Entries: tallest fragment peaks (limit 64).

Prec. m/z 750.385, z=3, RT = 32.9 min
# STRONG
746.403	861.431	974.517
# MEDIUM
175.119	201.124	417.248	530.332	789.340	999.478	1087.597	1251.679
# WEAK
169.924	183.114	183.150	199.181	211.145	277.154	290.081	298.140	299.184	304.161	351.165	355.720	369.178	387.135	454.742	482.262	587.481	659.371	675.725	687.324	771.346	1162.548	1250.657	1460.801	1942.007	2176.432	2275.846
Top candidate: EVSAIC(+57.02)EPLYLIDSELLER
Match probability: 50%
Other candidates: EVSALC(+57.02)EPLYLIDSELLER (50%)
I/L variants: identical fragment masses.
Measured neutral mass: 2248.133 Da
Ion assignments (first sequence): y1 (175.12), y2 (304.16), y3 (417.25), y4 (530.33), y5 (659.37), y6 (746.40), y7 (861.43), y8 (974.52), y9 (1087.60), y10 (1250.66), y12 (1460.80), b7 (789.34), b9 (999.48), b10 (1162.55), b3-H2O (298.14), b4-H2O (369.18), b5-H2O (482.26), b7-H2O (771.35), a2 (201.12), internal PL-CO (183.15), internal PL (211.15), internal LY (277.15), internal C(+57.02)E (290.08), internal C(+57.02)EP (387.14)

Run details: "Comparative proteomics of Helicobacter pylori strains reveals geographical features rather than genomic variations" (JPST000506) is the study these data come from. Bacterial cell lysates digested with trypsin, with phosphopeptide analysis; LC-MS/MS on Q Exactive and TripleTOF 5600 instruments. The protease used was trypsin.